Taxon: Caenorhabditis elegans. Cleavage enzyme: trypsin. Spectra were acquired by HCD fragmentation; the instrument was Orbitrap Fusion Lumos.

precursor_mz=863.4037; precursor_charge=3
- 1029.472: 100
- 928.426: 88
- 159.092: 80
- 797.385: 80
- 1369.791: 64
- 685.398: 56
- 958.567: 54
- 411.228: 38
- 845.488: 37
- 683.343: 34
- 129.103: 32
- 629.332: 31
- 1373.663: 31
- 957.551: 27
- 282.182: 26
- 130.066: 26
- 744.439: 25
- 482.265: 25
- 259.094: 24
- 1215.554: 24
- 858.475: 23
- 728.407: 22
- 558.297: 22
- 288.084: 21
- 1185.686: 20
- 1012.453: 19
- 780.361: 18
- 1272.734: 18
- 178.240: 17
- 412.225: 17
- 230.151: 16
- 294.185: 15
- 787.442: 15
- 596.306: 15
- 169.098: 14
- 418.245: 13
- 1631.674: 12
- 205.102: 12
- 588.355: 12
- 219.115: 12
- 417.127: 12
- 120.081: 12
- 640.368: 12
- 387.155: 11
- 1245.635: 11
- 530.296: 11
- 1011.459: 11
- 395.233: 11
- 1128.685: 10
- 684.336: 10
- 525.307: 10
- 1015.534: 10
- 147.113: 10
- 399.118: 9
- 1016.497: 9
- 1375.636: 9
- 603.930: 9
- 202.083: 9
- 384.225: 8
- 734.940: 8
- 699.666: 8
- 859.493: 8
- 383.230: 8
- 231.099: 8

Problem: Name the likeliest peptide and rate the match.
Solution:
#1 TKPALEFAVN(+0.98)GDEWTMNSNSTFK: fairly confident

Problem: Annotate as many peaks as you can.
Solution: 147.113 (y1), 294.185 (y2), 395.233 (y3), 482.265 (y4), 596.306 (y5), 683.343 (y6), 797.385 (y7), 928.426 (y8), 1029.472 (y9), 1215.554 (y10), 1631.674 (y14), 230.151 (b2), 640.368 (b6), 787.442 (b7), 858.475 (b8), 957.551 (b9), 1373.663 (b13), 129.103 (y1-H2O), 780.361 (y7-NH3), 1011.459 (y9-H2O), 1012.453 (y9-NH3), 169.098 (int. PA), 202.083 (int. NS), 219.115 (int. FA), 282.182 (int. PAL), 288.084 (int. N(+0.98)GD), 387.155 (int. VN(+0.98)GD), 411.228 (int. PALE), 417.127 (int. N(+0.98)GDE), 558.297 (int. PALEF), 629.332 (int. PALEFA), 120.081 (imm(F)), 159.092 (imm(W))

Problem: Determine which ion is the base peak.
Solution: m/z 1029.472, ion y9, the last 9 residues (TMNSNSTFK), charge 1+.

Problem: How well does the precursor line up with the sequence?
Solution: The computed m/z is 863.4040; the error is therefore -0.3 ppm.

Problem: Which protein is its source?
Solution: Fatty acid-binding protein homolog 9 (lbp-9, Q965W1), residues 54 to 76.